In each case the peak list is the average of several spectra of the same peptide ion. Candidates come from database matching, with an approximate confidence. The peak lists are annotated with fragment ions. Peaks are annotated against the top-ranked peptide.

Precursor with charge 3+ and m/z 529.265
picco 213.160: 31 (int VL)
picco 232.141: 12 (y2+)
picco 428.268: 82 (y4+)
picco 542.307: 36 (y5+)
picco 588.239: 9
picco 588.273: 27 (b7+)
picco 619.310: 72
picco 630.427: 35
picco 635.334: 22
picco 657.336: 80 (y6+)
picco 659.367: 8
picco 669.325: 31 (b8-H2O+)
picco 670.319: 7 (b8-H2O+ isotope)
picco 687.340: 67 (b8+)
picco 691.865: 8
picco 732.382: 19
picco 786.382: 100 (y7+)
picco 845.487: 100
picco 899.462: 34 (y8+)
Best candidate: ISGSAGDVLEDNPVGR (strong)
Modified residues: none | Explained intensity: 65% | Bonds covered: 7 of 15

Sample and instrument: The sample was sourced from Zea mays. Fragmentation was done with CID.